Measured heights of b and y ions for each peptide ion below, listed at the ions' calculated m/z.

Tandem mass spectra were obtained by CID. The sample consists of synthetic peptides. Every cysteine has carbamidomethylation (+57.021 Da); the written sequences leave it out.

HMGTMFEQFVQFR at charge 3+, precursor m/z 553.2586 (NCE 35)
604.765;999 [b10(2+)]
450.246;970 [y3]
696.383;852 [y5]
417.667;696 [b7(2+)]
549.314;669 [y4]
668.794;659 [b11(2+)]
322.187;583 [y2]
481.697;476 [b8(2+)]
742.328;427 [b12(2+)]
705.285;382 [b6]
962.386;320 [b8]
824.441;289 [y6]
412.724;273 [y6(2+)]
834.327;246 [b7]
558.216;242 [b5]
348.695;179 [y5(2+)]
353.146;159 [b6(2+)]
477.246;141 [y7(2+)]
275.161;99 [y4(2+)]
1109.454;95 [b9]
175.119;81 [y1]
427.176;52 [b4]
953.484;32 [y7]
1208.523;29 [b10]
695.335;19 [y11(2+)]
225.627;18 [y3(2+)]
269.107;15 [b2]
279.612;14 [b5(2+)]
666.824;11 [y10(2+)]
760.855;7 [y12(2+)]
550.780;6 [y8(2+)]
616.300;4 [y9(2+)]
1336.581;2 [b11]
326.128;1 [b3]
1100.552;1 [y8]

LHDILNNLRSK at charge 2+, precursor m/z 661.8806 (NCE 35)
1072.611;999 [y9]
605.339;742 [y10(2+)]
844.500;597 [y7]
251.150;480 [b2]
957.584;469 [y8]
366.177;440 [b3]
366.212;440 [y6(2+)]
731.416;418 [y6]
479.261;245 [b4]
479.296;245 [y8(2+)]
592.345;215 [b5]
536.809;186 [y9(2+)]
617.373;178 [y5]
545.312;144 [b9(2+)]
234.145;141 [y2]
588.828;103 [b10(2+)]
1089.616;94 [b9]
706.388;93 [b6]
503.330;79 [y4]
933.515;75 [b8]
390.246;73 [y3]
820.431;67 [b7]
1176.648;28 [b10]
422.754;19 [y7(2+)]
1209.670;3 [y10]
296.676;2 [b5(2+)]
309.190;1 [y5(2+)]

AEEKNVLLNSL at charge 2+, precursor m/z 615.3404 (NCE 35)
897.504;999 [b8]
549.793;813 [b10(2+)]
784.420;637 [b7]
671.336;420 [b6]
333.177;379 [y3]
559.345;368 [y5]
1011.547;346 [b9]
446.261;304 [y4]
219.134;179 [y2]
506.277;142 [b9(2+)]
1029.594;81 [y9]
201.087;65 [b2]
772.456;55 [y7]
515.301;42 [y9(2+)]
572.267;42 [b5]
900.551;40 [y8]
458.225;34 [b4]
658.413;32 [y6]
330.130;29 [b3]
1098.579;22 [b10]
392.714;15 [b7(2+)]
579.822;11 [y10(2+)]
450.779;4 [y8(2+)]
336.172;1 [b6(2+)]
1158.636;1 [y10]

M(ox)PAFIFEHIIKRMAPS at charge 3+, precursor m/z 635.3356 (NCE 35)
794.937;999 [y13(2+)]
830.456;679 [y14(2+)]
608.315;537 [b10(2+)]
878.982;517 [y15(2+)]
664.861;498 [y11(2+)]
526.805;440 [y9(2+)]
721.403;427 [y12(2+)]
851.452;210 [b14(2+)]
802.460;181 [y7]
495.231;146 [b8(2+)]
591.327;129 [y10(2+)]
852.396;124 [b7]
1052.603;123 [y9]
561.281;114 [y5]
463.201;87 [b4]
203.103;82 [y2]
576.285;81 [b5]
316.133;78 [b3]
551.773;77 [b9(2+)]
689.376;75 [y6]
245.095;60 [b2]
915.544;51 [y8]
458.276;40 [y8(2+)]
750.413;25 [b12(2+)]
401.734;23 [y7(2+)]
672.363;21 [b11(2+)]
405.180;20 [y4]
723.353;19 [b6]
345.192;19 [y6(2+)]
989.455;19 [b8]
899.978;14 [b15(2+)]
274.140;12 [y3]
1181.646;3 [y10]
1215.623;2 [b10]
1102.539;2 [b9]
1328.714;1 [y11]

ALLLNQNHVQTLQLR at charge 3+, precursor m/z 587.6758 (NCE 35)
788.950;999 [y13(2+)]
732.408;991 [y12(2+)]
675.865;891 [y11(2+)]
298.213;233 [b3]
554.815;185 [y9(2+)]
618.844;109 [y10(2+)]
411.297;100 [b4]
185.128;84 [b2]
566.317;59 [b10(2+)]
630.393;58 [y5]
758.452;49 [y6]
497.793;43 [y8(2+)]
502.288;41 [b9(2+)]
416.262;32 [y3]
525.340;31 [b5]
653.398;26 [b6]
529.346;25 [y4]
429.264;20 [y7(2+)]
175.119;15 [y1]
288.203;15 [y2]
452.754;15 [b8(2+)]
767.441;13 [b7]
673.383;12 [b12(2+)]
737.412;10 [b13(2+)]
845.492;9 [y14(2+)]
857.520;7 [y7]
904.500;7 [b8]
1003.568;7 [b9]
793.954;7 [b14(2+)]
265.176;4 [y4(2+)]
994.579;2 [y8]

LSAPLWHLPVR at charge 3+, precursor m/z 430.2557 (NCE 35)
509.303;999 [y8(2+)]
201.123;287 [b2]
371.240;121 [y3]
484.324;62 [y4]
460.777;54 [y7(2+)]
621.383;47 [y5]
404.235;45 [y6(2+)]
311.195;43 [y5(2+)]
403.221;40 [b7(2+)]
459.763;26 [b8(2+)]
272.160;25 [b3]
807.462;25 [y6]
805.436;14 [b7]
175.119;9 [y1]
369.213;6 [b4]
920.547;5 [y7]
668.377;5 [b6]
482.297;4 [b5]
508.290;4 [b9(2+)]
242.666;3 [y4(2+)]
274.187;3 [y2]
557.824;3 [b10(2+)]
186.124;2 [y3(2+)]
1017.599;2 [y8]
918.520;1 [b8]
137.597;1 [y2(2+)]

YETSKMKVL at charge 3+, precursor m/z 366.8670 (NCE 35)
403.744;999 [y7(2+)]
468.265;734 [y8(2+)]
293.113;310 [b2]
132.102;134 [y1]
484.250;132 [b8(2+)]
490.306;118 [y4]
394.161;92 [b3]
353.220;86 [y6(2+)]
359.265;86 [y3]
245.657;79 [y4(2+)]
309.704;63 [y5(2+)]
231.170;51 [y2]
305.148;45 [b5(2+)]
618.401;27 [y5]
434.715;26 [b7(2+)]
705.433;18 [y6]
609.288;13 [b5]
481.193;10 [b4]
868.423;3 [b7]
740.328;2 [b6]
806.480;2 [y7]
180.136;1 [y3(2+)]

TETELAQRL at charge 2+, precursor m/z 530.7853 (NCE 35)
465.238;999 [b8(2+)]
830.473;738 [y7]
487.299;580 [y4]
416.262;470 [y3]
600.383;343 [y5]
231.098;339 [b2]
288.203;195 [y2]
729.425;179 [y6]
574.272;165 [b5]
645.309;107 [b6]
461.188;103 [b4]
773.368;70 [b7]
332.145;66 [b3]
929.469;29 [b8]
480.261;11 [y8(2+)]
365.216;5 [y6(2+)]
300.695;3 [y5(2+)]
959.516;2 [y8]
244.153;1 [y4(2+)]

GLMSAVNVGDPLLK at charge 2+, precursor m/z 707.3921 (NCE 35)
642.382;999 [y6]
855.493;642 [y8]
954.562;492 [y9]
772.402;426 [b8]
470.334;420 [y4]
944.451;269 [b10]
585.361;252 [y5]
741.451;251 [y7]
559.291;240 [b6]
1267.672;207 [b13]
622.339;172 [y12(2+)]
1112.631;145 [y11]
829.424;124 [b9]
460.222;119 [b5]
673.334;114 [b7]
1025.599;96 [y10]
678.881;78 [y13(2+)]
1154.587;68 [b12]
260.197;36 [y2]
389.185;27 [b4]
513.303;24 [y10(2+)]
428.250;19 [y8(2+)]
556.819;18 [y11(2+)]
1041.503;15 [b11]
1243.672;13 [y12]
371.229;11 [y7(2+)]
302.153;9 [b3]
373.281;8 [y3]
477.785;5 [y9(2+)]

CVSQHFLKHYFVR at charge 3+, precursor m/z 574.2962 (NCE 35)
731.391;999 [y11(2+)]
361.193;171 [y5(2+)]
721.378;155 [y5]
584.319;153 [y4]
555.316;117 [y8(2+)]
623.846;69 [y9(2+)]
421.256;58 [y3]
780.925;50 [y12(2+)]
872.408;49 [b7]
1000.503;48 [b8]
650.816;43 [b10(2+)]
260.106;37 [b2]
481.782;37 [y7(2+)]
849.473;31 [y6]
687.875;29 [y10(2+)]
773.885;27 [b12(2+)]
759.324;26 [b6]
962.557;24 [y7]
347.138;20 [b3]
425.240;18 [y6(2+)]
612.256;17 [b5]
175.119;16 [y1]
1109.625;14 [y8]
724.351;13 [b11(2+)]
211.132;12 [y3(2+)]
475.197;11 [b4]
380.166;11 [b6(2+)]
274.187;9 [y2]
436.708;6 [b7(2+)]
569.285;6 [b9(2+)]
292.663;3 [y4(2+)]
1246.684;1 [y9]

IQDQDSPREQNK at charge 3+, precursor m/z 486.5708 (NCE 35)
608.781;999 [y10(2+)]
672.811;232 [y11(2+)]
429.725;184 [y7(2+)]
242.150;120 [b2]
600.262;116 [b5]
551.268;114 [y9(2+)]
599.278;50 [b10(2+)]
357.177;28 [b3]
386.209;21 [y6(2+)]
535.249;19 [b9(2+)]
656.300;18 [b11(2+)]
858.443;11 [y7]
389.214;8 [y3]
518.257;7 [y4]
771.411;5 [y6]
195.111;4 [y3(2+)]
147.113;4 [y1]
487.239;3 [y8(2+)]
687.294;3 [b6]
261.156;3 [y2]
1069.491;1 [b9]

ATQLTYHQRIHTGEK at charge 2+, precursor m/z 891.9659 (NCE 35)
818.913;999 [b14(2+)]
1349.707;339 [b11]
1212.648;286 [b10]
434.225;262 [y4]
1105.586;252 [y9]
840.469;203 [y7]
968.527;185 [y8]
1099.564;166 [b9]
943.463;150 [b8]
1268.649;145 [y10]
815.405;145 [b7]
685.352;132 [y11(2+)]
571.283;131 [y5]
1369.697;120 [y11]
805.924;116 [y13(2+)]
741.894;102 [y12(2+)]
553.297;102 [y9(2+)]
684.367;100 [y6]
754.392;98 [b13(2+)]
856.447;98 [y14(2+)]
634.828;96 [y10(2+)]
333.177;78 [y3]
725.881;65 [b12(2+)]
301.151;33 [b3]
1450.755;33 [b12]
414.235;24 [b4]
515.282;23 [b5]
678.346;17 [b6]
1482.781;17 [y12]
472.235;15 [b8(2+)]
550.286;10 [b9(2+)]
408.206;7 [b7(2+)]
1610.840;6 [y13]
1507.776;5 [b13]
276.155;2 [y2]

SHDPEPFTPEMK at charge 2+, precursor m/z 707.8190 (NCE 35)
1075.513;999 [y9]
1190.540;452 [y10]
340.125;305 [b3]
849.417;182 [y7]
225.098;175 [b2]
504.249;155 [y4]
911.389;119 [b8]
566.221;104 [b5]
1137.485;66 [b10]
664.303;59 [y11(2+)]
278.153;44 [y2]
605.296;40 [y5]
663.273;37 [b6]
810.342;33 [b7]
1268.525;27 [b11]
595.774;26 [y10(2+)]
978.460;13 [y8]
538.260;10 [y9(2+)]
1008.442;8 [b9]
437.178;7 [b4]
376.686;7 [y6(2+)]
332.140;7 [b6(2+)]
752.365;6 [y6]
425.212;6 [y7(2+)]
407.196;6 [y3]
489.734;5 [y8(2+)]
456.198;5 [b8(2+)]
634.766;4 [b11(2+)]
1327.599;2 [y11]
569.246;2 [b10(2+)]

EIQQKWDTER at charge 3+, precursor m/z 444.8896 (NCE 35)
481.738;999 [y7(2+)]
417.709;911 [y6(2+)]
520.236;827 [y4]
545.767;494 [y8(2+)]
405.209;449 [y3]
706.315;78 [y5]
260.622;60 [y4(2+)]
304.162;58 [y2]
407.216;48 [b6(2+)]
203.108;33 [y3(2+)]
243.134;32 [b2]
371.193;19 [b3]
627.346;12 [b5]
175.119;12 [y1]
499.251;8 [b4]
314.177;7 [b5(2+)]
602.309;4 [y9(2+)]
515.254;2 [b8(2+)]
813.425;2 [b6]